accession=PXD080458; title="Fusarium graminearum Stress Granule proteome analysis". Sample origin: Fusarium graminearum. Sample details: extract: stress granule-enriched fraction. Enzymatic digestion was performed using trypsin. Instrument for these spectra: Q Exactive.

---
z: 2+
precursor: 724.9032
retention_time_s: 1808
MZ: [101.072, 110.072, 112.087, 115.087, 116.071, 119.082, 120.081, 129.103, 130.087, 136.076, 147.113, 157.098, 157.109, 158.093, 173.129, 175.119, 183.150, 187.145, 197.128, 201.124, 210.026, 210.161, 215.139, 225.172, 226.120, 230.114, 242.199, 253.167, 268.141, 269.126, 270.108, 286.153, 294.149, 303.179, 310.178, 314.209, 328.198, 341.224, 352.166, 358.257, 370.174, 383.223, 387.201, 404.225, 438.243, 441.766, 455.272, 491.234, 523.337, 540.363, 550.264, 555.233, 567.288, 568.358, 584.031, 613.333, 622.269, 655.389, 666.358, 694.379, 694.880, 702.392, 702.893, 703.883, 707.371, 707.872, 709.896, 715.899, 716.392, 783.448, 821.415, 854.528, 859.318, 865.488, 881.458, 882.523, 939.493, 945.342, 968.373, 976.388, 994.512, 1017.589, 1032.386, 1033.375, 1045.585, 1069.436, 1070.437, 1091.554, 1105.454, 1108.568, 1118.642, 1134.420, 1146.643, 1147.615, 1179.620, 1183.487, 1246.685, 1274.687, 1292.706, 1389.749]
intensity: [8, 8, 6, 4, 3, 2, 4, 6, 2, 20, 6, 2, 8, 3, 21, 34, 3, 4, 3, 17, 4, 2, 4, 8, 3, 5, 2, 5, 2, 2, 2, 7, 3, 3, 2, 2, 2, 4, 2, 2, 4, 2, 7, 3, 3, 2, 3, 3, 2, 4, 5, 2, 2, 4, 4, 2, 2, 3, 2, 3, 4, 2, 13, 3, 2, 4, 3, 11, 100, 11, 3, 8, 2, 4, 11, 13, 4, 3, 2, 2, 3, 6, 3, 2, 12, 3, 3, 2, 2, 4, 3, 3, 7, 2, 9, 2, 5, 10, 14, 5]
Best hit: RLANISQVYTQR
Assignment confidence: confident
Could also be: none found
Calculated mass: 1447.7896 Da | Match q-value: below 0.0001 | Protein's organism: Gibberella zeae | Observed mass: 1447.792 Da | Residues the ladder does not order: none
Annotation:
101.072: imm(Q)
112.087: imm(R-NH3)
136.076: imm(Y)
157.109: y1-H2O
158.093: y1-NH3
173.129: int(IS-CO)
175.119: y1
201.124: int(IS)
230.114: int(TQ)
242.199: a2
253.167: b2-NH3
286.153: y2-NH3
303.179: y2
328.198: b6(2+)
341.224: b3
383.223: b7-H2O(2+)
387.201: y3-NH3
404.225: y3
438.243: b4-NH3
441.766: b8(2+)
455.272: b4
540.363: a5
550.264: y4-NH3
567.288: y4
568.358: b5
655.389: b6
666.358: y5
715.899: prec-H2O(2+)
716.392: prec-NH3(2+)
783.448: b7
865.488: b8-NH3
881.458: y7
882.523: b8
994.512: y8
1017.589: a9
1045.585: b9
1091.554: y9-NH3
1108.568: y9
1146.643: b10
1179.620: y10
1246.685: a11
1274.687: b11
1292.706: y11